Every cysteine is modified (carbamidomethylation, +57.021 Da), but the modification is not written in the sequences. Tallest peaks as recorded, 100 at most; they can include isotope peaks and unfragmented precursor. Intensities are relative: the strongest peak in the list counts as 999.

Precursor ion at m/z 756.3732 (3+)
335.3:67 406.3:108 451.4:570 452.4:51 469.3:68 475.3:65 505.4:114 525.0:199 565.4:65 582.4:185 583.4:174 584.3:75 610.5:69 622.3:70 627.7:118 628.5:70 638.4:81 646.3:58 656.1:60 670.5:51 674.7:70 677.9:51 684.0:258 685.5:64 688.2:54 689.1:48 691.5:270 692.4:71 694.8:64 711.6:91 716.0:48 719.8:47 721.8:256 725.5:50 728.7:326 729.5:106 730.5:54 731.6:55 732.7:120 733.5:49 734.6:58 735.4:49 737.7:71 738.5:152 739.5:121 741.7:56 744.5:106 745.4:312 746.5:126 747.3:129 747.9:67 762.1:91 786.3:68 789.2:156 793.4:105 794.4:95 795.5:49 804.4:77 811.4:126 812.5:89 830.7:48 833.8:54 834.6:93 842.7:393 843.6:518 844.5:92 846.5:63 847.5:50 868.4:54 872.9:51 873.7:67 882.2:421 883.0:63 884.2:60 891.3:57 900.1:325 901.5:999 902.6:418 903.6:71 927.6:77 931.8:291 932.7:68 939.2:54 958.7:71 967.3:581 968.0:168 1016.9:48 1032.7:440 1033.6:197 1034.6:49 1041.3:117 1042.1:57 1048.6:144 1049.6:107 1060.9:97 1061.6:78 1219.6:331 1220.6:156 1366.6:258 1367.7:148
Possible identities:
  VSPGQLYTDEEFPLWVAMGK - confident
Modifications: none; Molecular formula: C105H155N23O31S; Calculated mass: 2266.0980 Da; Mass error: -0.1 ppm; Intensity explained: 60%; Cleavages seen: 13 of 19; Stretches of unproven order: V1-S2, P3-Q5, D9-E11, G19-K20
Fragment matches: y3 +MGK (335.3), y4 +A (406.3), y5 +V (505.4), y6 +W (691.5), y7 +L (804.4), y8 +P (901.5), y8++ (451.4), y9 +F (1048.6), y9++ (525.0), y12++ +DEE (711.6), y13++ +T (762.1), y14++ +Y (843.6), y15++ +L (900.1), y18++ +PGQ (1041.3), b5 (469.3), b6 +L (582.4), b7 +Y (745.4), b8 +T (846.5), b11 +DEE (1219.6), b11++ (610.5), b12 +F (1366.6), b12++ (684.0), b13++ +P (732.7), b14++ +L (789.2), b15++ +W (882.2), b16++ +V (931.8), b17++ +A (967.3), b18++ +M (1032.7), y14-H2O++ (834.6), b6-NH3 (565.4), y6 isotope (692.4), b7 isotope (746.5), y8 isotope (902.6), y9 isotope (1049.6), b11 isotope (1220.6), b12 isotope (1367.7)

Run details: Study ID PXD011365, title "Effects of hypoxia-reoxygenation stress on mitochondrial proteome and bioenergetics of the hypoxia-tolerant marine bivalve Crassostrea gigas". Taxon: Magallana gigas. Sample conditions: material: gill mitochondria; extract: phosphoprotein-enriched mitochondrial proteins. Protease: trypsin. Low-resolution MS/MS; allow 0.5 m/z on fragment masses.